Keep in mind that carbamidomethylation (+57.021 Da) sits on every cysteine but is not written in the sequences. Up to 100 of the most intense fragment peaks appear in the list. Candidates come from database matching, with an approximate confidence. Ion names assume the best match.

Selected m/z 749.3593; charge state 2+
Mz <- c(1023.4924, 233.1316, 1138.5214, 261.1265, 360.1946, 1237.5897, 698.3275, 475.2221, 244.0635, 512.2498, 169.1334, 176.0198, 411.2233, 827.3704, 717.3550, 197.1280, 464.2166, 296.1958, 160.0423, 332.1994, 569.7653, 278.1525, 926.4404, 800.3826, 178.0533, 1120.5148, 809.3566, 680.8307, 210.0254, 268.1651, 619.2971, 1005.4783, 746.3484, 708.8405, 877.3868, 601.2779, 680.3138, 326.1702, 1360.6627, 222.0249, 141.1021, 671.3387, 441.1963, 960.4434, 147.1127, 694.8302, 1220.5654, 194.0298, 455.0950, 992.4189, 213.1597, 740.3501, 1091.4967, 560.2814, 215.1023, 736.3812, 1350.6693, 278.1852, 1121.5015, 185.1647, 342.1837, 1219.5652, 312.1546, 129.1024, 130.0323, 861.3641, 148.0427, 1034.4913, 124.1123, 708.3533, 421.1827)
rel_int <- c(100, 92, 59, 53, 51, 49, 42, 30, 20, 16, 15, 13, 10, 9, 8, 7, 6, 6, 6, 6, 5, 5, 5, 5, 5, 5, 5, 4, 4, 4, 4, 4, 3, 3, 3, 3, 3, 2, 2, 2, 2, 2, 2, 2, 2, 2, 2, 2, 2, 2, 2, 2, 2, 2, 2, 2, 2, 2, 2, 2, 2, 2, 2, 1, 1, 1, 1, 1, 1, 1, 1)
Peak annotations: 129.10 is y1-H2O+, 147.11 is y1+, 185.16 is int IV-CO, 197.13 is b2-CH4SO+, 213.16 is int IV, 215.10 is int VD, 233.13 is a2+, 261.13 is b2+, 278.15 is y2+, 296.20 is b3-CH4SO+, 312.15 is int VDP, 326.17 is int PVE, 332.20 is a3+, 342.18 is b3-H2O+, 360.19 is b3+, 411.22 is b4-CH4SO+, 421.18 is int EPHG, 441.20 is int DPVE, 464.22 is y4+, 475.22 is b4+, 512.25 is y9++, 560.28 is int PVEPH, 569.77 is y10++, 601.28 is y5+, 619.30 is y11++, 671.34 is b6+, 680.31 is y6-H2O+, 698.33 is y6+, 717.36 is parent-CH4SO++, 740.35 is parent-H2O++, 800.38 is b7+, 809.36 is y7-H2O+, 827.37 is y7+, 926.44 is y8+, 1005.48 is y9-H2O+, 1023.49 is y9+, 1034.49 is b9+, 1120.51 is y10-H2O+, 1121.50 is y10-NH3+, 1138.52 is y10+, 1219.57 is y11-H2O+, 1220.57 is b11+, 1237.59 is y11+, 1350.67 is y12+
Proposed peptides: {"M[+15.9949]IVDPVEPHGEMK": "99%"}
Formula: C64H104N16O21S2 | Error: +2.5 ppm | Bonds covered: 11 of 12 | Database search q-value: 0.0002 | Species: Homo sapiens | Precursor neutral mass: 1496.704 Da | Stretches of unproven order: G10-E11

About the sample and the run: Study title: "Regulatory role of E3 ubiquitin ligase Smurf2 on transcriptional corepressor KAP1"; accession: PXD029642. Species sampled: Homo sapiens. Protease for the digest: trypsin. These are HCD spectra acquired on Q Exactive.